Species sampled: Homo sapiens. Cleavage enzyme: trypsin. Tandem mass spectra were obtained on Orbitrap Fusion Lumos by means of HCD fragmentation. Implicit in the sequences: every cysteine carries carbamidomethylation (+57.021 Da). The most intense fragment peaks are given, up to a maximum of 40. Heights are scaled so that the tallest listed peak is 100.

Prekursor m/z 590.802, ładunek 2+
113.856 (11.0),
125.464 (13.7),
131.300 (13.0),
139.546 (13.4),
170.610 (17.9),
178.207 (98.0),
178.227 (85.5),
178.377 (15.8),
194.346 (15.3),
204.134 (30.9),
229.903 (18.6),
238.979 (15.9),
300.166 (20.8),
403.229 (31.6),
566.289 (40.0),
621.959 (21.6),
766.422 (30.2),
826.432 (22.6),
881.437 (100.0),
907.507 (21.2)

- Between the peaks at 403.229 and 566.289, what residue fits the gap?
  Difference 163.060, in line with tyrosine (Y) (residue mass 163.063).

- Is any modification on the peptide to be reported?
  Yes, this peptide has a diglycine remnant of ubiquitin on K2.

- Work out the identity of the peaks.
  y2 (204.134), y4 (403.229), y5 (566.289), y8 (881.437), b2 (300.166)

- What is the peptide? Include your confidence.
    GK(gg)DSLYAQGK [99%]

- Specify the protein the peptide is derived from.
  Large ribosomal subunit protein eL42 (RPL36A, P83881), residues 29 to 38.